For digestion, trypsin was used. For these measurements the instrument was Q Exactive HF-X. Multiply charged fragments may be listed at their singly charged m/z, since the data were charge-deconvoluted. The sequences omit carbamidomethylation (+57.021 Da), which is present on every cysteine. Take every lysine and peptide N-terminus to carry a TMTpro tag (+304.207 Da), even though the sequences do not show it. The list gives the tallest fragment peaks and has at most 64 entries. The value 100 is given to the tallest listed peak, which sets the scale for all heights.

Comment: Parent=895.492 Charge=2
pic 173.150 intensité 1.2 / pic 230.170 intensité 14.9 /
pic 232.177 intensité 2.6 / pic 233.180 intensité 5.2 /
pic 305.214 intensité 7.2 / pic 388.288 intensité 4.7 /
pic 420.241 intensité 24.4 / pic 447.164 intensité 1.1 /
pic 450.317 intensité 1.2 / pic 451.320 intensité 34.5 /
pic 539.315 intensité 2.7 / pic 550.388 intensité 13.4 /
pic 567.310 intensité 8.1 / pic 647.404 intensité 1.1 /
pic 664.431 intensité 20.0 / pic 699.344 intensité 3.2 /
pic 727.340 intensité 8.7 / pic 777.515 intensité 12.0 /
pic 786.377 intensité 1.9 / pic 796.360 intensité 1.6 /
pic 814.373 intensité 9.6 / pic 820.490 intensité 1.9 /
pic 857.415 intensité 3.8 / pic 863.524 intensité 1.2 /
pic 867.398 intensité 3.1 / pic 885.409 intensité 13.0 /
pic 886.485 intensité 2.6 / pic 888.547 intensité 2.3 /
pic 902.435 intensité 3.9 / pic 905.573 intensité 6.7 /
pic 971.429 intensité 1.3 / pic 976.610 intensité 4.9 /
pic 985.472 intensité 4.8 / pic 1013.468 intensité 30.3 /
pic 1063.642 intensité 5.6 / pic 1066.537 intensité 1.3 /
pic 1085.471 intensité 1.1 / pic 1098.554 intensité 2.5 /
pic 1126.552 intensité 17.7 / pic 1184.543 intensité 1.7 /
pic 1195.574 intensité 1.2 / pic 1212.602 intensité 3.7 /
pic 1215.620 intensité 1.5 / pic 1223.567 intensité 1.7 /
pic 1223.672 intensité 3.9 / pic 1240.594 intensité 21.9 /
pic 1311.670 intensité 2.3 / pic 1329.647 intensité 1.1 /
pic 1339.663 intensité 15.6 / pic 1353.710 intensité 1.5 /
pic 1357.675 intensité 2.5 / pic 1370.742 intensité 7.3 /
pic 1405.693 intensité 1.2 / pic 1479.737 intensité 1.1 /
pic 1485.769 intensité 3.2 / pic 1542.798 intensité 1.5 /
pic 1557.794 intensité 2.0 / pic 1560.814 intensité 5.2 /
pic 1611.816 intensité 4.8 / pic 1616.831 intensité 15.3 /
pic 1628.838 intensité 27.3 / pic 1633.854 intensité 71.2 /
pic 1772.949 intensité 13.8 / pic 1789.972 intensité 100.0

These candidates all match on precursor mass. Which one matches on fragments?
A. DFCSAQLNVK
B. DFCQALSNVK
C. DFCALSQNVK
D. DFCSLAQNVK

Answer: A (DFCSAQLNVK). The counts of b and y ions that match are 18 for A, 12 for B, 12 for C and 15 for D.

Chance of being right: 99%
Fragment assignments: 305.214 (whole tag), 420.241 (b1), 447.164 (int(CSAQ)), 451.320 (y1), 539.315 (a2), 550.388 (y2), 567.310 (b2), 647.404 (y3-NH3), 664.431 (y3), 699.344 (a3), 727.340 (b3), 777.515 (y4), 786.377 (a4), 796.360 (b4-H2O), 814.373 (b4), 857.415 (a5), 867.398 (b5-H2O), 885.409 (b5), 886.485 (prec-H2O(2+)), 888.547 (y5-NH3), 905.573 (y5), 976.610 (y6), 985.472 (a6), 1013.468 (b6), 1063.642 (y7), 1098.554 (a7), 1126.552 (b7), 1212.602 (a8), 1223.567 (b8-NH3), 1223.672 (y8), 1240.594 (b8), 1311.670 (a9), 1339.663 (b9), 1353.710 (y9-NH3), 1370.742 (y9), 1789.972 (prec)